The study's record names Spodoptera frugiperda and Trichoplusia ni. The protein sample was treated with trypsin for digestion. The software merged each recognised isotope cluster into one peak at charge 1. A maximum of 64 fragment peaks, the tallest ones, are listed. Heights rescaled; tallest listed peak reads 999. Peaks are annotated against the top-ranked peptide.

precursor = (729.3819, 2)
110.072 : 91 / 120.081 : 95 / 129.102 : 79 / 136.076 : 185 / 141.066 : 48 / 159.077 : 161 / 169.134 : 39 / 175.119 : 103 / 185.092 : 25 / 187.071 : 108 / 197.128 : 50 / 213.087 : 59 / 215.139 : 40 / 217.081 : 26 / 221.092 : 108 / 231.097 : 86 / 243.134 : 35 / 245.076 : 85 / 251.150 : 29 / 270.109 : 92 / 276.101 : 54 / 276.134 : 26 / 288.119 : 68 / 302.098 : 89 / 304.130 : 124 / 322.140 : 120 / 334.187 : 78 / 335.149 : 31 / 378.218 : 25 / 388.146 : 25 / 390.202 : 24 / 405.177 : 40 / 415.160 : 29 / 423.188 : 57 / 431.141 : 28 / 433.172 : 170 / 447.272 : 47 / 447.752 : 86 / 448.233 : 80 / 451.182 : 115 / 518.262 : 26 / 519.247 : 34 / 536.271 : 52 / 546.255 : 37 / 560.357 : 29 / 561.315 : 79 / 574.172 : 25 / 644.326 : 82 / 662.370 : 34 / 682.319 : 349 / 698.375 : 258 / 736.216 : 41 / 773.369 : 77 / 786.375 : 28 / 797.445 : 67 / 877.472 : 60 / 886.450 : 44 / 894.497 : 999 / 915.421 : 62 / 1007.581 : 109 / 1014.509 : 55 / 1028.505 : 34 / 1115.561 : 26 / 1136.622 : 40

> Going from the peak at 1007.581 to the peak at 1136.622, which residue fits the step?
A residue mass of 129.043, that of glutamate (E), matches the observed gap of 129.041.

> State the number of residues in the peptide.
Residues: 12.

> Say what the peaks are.
175.119 is y1, 335.149 is y2, 448.233 is y3, 561.315 is y4, 698.375 is y5, 797.445 is y6, 894.497 is y7, 447.752 is y7++, 1007.581 is y8, 1136.622 is y9, 221.092 is b2, 322.140 is b3, 451.182 is b4, 877.472 is y7-NH3, 304.130 is b3-H2O, 433.172 is b4-H2O, 546.255 is b5-H2O, 423.188 is a4, 141.066 is int(GT-H2O), 159.077 is int(GT), 169.134 is int(PV-CO), 197.128 is int(PV), 213.087 is int(TE-H2O), 215.139 is int(EI-CO), 231.097 is int(TE), 243.134 is int(EI), 251.150 is int(HI), 270.109 is int(GTE-H2O), 288.119 is int(GTE), 334.187 is int(PVH), 447.272 is int(IPVH), 560.357 is int(PVHIL), 110.072 is H immonium, 136.076 is Y immonium

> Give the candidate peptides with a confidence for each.
* YGTEIPVHILC[Carbamidomethyl]R, probability 99%

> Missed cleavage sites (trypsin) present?
No.